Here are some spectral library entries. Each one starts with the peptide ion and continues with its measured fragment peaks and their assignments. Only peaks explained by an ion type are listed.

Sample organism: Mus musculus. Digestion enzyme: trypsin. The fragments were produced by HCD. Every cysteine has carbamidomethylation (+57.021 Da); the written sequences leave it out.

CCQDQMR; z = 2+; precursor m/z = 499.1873
133.043 : 292 a1
175.119 : 296 y1
434.218 : 323 y3
549.248 : 511 y4
660.283 : 324 y5-NH3
677.308 : 999 y5
837.340 : 387 y6
Match confidence: 99%

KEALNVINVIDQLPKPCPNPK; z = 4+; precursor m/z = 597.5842
129.102 : 100 y1-H2O
186.123 : 223 internal NV-CO
214.120 : 139 internal NV
226.155 : 135 y2-H2O
228.134 : 79 y4(2+)
244.094 : 172 internal DQ
244.166 : 230 y2
258.089 : 72 internal PC
327.203 : 121 internal LNV
357.177 : 213 internal IDQ
442.265 : 80 b4
539.280 : 316 b5-NH3
556.311 : 176 b5
589.823 : 102 y10(2+)
638.360 : 143 b6-NH3
647.334 : 229 y11(2+)
655.381 : 897 b6
703.879 : 200 y12(2+)
704.385 : 216 y12(2+) iso1
712.344 : 428 y6
768.462 : 128 b7
810.427 : 206 y14(2+)
882.498 : 90 b8
937.495 : 999 y8
1293.672 : 129 y11
Match confidence: 99%